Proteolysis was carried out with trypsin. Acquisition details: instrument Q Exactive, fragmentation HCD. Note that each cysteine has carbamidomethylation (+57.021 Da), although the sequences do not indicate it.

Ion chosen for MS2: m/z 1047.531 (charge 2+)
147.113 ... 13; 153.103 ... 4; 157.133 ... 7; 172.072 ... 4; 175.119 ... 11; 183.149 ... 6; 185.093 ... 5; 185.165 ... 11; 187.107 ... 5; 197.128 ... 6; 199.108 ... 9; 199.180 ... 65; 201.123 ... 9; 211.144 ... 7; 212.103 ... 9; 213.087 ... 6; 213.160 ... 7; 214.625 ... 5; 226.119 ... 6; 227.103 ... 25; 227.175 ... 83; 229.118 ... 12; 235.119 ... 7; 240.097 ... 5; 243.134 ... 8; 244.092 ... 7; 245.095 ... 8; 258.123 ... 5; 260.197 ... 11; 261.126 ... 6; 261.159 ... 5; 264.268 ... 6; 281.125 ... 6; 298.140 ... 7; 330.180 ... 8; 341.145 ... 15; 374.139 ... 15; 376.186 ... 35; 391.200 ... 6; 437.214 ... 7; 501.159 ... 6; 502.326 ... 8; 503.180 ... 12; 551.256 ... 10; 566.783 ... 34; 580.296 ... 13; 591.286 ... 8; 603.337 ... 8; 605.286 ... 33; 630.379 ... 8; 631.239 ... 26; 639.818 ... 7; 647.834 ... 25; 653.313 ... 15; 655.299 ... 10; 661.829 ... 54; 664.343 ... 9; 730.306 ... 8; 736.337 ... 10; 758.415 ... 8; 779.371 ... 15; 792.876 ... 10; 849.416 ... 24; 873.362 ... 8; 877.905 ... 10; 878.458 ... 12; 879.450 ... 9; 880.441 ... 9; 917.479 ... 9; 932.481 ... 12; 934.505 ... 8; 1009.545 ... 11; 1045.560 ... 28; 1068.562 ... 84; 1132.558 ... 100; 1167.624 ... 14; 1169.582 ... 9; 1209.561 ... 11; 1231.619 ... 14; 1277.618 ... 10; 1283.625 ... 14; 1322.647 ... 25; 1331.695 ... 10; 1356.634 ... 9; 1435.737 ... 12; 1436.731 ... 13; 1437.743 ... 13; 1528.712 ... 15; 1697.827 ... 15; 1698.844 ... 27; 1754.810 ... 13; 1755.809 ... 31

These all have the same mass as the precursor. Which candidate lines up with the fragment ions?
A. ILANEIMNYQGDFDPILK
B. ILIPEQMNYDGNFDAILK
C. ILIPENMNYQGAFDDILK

Option: C; peptide: ILIPENMNYQGAFDDILK. b and y ions that find a matching peak: 3 for A, 6 for B and 10 for C.

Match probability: 99%
Peak identities:
147.11 y1
260.20 y2
603.34 y5
878.46 y8
1169.58 y10
1283.63 y11
1528.71 y13
1754.81 y15
877.91 y15^2+
227.18 b2
199.18 a2